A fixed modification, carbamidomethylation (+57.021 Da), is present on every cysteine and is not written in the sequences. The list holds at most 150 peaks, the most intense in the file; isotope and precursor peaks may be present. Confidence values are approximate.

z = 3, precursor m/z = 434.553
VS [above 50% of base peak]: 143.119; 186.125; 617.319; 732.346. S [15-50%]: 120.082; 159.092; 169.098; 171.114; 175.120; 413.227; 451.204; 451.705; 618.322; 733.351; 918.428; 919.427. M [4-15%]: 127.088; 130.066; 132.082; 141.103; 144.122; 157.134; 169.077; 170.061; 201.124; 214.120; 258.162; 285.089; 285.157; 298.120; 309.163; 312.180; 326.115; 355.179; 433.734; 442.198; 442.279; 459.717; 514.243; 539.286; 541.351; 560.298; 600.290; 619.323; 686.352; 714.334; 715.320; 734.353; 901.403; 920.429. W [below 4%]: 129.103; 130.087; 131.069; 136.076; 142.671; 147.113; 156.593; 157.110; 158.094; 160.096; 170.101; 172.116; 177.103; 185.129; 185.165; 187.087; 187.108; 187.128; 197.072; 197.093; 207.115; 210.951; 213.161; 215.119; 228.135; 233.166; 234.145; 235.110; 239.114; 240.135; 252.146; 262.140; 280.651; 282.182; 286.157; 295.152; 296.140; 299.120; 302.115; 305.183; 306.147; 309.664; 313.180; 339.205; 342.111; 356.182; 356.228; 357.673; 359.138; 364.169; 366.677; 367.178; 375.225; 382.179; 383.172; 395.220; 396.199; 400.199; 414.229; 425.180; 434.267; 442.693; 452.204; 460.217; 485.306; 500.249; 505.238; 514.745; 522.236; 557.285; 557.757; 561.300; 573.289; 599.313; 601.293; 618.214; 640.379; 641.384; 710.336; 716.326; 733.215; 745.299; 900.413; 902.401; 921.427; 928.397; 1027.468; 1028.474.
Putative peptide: GLNVWDGFTHR, probability 99%
Modified residues: none
Molecular formula: C59H84N18O16
Bonds covered: 9 of 10
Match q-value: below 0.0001
Order taken from the database: G1-L2
Annotation: 120.082 [immonium F], 143.119 [a2], 144.122 [a2+i], 156.593 [y2^2], 157.110 [y1-H2O], 158.094 [y1-NH3], 159.092 [immonium W], 160.096 [immonium W+i], 171.114 [b2], 172.116 [b2+i], 175.120 [y1], 186.125 [int NV-CO], 187.128 [int NV-CO+i], 207.115 [y3^2], 214.120 [int NV], 228.135 [int LN], 239.114 [int TH], 258.162 [int VW-CO], 280.651 [y4^2], 285.157 [b3], 286.157 [int VW], 295.152 [y2-NH3], 302.115 [int WD], 306.147 [int GFT], 309.163 [y5^2], 309.664 [y5^2+i], 312.180 [y2], 313.180 [y2+i], 357.673 [y6-H2O^2], 359.138 [int WDG], 366.677 [y6^2], 367.178 [y6^2+i], 395.220 [y3-H2O], 396.199 [y3-NH3], 400.199 [int NVW], 413.227 [y3], 414.229 [y3+i], 451.204 [y7-NH3^2], 451.705 [y7-NH3^2+i], 452.204 [y7-NH3^2+2i], 459.717 [y7^2], 460.217 [y7^2+i], 500.249 [y8-H2O^2], 557.757 [y9-NH3^2], 560.298 [y4], 561.300 [y4+i], 599.313 [y5-H2O], 600.290 [y5-NH3], 601.293 [y5-NH3+i], 617.319 [y5], 618.322 [y5+i], 619.323 [y5+2i], 714.334 [y6-H2O], 715.320 [y6-NH3], 716.326 [y6-NH3+i], 732.346 [y6], 733.351 [y6+i], 734.353 [y6+2i], 900.413 [y7-H2O], 901.403 [y7-NH3], 902.401 [y7-NH3+i], 918.428 [y7], 919.427 [y7+i], 920.429 [y7+2i], 921.427 [y7+3i]

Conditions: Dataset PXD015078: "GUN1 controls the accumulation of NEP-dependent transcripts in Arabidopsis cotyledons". Material from Arabidopsis thaliana was analysed. Sample conditions: strain: Col-0; genotype: wild type; material: seedlings (cotyledons); treatment: lincomycin; time: 6 days after sowing; extract: soluble protein fraction. Proteolysis: trypsin. Acquired on Q Exactive.